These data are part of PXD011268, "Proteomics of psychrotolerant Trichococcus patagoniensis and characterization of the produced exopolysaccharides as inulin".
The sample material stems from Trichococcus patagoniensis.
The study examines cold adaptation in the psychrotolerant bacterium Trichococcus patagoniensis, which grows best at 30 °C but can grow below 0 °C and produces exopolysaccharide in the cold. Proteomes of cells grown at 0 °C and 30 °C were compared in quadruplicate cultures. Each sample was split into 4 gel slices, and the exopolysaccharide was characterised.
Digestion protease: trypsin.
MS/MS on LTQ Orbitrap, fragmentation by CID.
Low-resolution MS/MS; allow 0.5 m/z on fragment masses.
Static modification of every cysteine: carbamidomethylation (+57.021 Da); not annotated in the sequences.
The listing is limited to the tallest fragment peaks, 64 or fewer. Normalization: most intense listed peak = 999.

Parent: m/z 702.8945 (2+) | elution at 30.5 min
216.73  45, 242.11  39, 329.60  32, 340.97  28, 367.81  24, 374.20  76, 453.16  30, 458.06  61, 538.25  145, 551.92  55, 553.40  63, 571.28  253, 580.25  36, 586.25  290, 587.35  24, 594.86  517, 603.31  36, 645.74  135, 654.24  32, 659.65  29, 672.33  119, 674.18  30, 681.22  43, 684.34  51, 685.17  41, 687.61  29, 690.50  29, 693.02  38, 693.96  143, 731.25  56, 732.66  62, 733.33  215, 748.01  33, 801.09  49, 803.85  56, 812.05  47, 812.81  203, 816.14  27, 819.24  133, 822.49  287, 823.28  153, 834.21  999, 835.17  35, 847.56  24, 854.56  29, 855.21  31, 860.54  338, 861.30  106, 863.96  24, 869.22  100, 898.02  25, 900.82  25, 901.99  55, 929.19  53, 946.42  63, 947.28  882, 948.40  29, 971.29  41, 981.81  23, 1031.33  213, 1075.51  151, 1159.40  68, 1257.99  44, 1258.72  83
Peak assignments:
374.20	y4
458.06	b4
538.25	y10^2
553.40	b5-18
571.28	b5
586.25	y6
587.35	y6 13C
594.86	y11^2
654.24	b6-18
672.33	b6
693.96	p-18^2
733.33	y7
819.24	b7
834.21	y8
835.17	y8 13C
947.28	y9
948.40	y9 13C
1031.33	b9
1075.51	y10
1159.40	b11
1258.72	b12
Proposed peptides: {"SEIKITFPDGAVK": "99%"}
PTMs: none | Formula: C64H105N15O20 | Matched intensity: 63% | Bonds covered: 9 of 12 | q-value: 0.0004 | Protein match: Threonine--tRNA ligase (thrS, A0A2T5IQX5) | Residues: 2-14 | Taxon: Trichococcus patagoniensis | Observed mass: 1403.774 Da | Order not fixed by the main ion series: S1-E2, P8-D9, G10-A11